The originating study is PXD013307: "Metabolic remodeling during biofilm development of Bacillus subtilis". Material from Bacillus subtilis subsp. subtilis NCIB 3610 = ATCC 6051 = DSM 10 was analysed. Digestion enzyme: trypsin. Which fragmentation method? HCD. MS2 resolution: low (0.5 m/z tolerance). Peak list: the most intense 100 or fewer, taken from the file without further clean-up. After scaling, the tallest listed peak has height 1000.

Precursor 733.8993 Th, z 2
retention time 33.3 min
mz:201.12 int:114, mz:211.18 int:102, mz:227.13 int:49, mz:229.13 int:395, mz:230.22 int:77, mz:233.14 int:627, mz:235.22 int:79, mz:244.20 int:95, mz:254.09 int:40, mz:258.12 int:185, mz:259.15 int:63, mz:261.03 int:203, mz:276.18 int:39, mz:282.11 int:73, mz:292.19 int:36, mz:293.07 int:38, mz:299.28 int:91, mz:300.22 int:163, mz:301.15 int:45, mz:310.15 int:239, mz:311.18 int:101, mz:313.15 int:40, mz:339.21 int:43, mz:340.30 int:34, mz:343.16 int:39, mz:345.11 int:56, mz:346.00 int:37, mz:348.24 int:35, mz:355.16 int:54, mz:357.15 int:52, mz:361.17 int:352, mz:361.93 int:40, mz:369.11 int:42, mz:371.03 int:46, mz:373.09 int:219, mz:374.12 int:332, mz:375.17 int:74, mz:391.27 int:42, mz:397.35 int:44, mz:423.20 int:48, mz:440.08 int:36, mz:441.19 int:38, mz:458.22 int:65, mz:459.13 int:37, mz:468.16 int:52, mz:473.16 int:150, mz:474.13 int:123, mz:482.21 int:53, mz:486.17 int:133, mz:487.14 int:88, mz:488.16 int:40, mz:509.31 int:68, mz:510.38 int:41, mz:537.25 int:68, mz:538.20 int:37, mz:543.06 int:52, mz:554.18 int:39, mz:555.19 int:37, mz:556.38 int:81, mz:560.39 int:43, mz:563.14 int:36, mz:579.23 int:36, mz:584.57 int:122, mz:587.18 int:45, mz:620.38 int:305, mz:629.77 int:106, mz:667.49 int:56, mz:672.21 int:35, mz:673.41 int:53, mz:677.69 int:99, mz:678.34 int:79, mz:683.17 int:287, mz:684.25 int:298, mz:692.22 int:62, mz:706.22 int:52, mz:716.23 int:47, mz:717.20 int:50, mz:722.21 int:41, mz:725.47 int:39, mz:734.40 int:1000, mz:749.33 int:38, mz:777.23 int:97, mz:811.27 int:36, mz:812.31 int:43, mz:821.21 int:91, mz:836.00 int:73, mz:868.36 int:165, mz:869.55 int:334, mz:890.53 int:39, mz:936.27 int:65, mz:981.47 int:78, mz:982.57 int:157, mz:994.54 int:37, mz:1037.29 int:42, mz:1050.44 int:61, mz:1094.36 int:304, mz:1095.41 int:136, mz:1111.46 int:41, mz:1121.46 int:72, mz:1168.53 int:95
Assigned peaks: 310.15 (y2 +YK), 473.16 (y3 +Y), 683.17 (y5 +PI), 868.36 (y7 +GK), 981.47 (y8 +I), 584.57 (y10++ +GE), 229.13 (b2 +ID), 300.22 (b3 +A), 357.15 (b4 +G), 486.17 (b5 +E), 994.54 (b10), 292.19 (y2-H2O), 293.07 (y2-NH3), 211.18 (b2-H2O), 282.11 (b3-H2O), 339.21 (b4-H2O), 468.16 (b5-H2O), 201.12 (a2), 458.22 (a5)
Proposed peptides:
1. IDAGEIGKPIYYK (prob. 99%)
Modified residues: none; Matched intensity: 22%; Bond coverage: 8 of 12; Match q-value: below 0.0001; Measured neutral mass: 1465.784 Da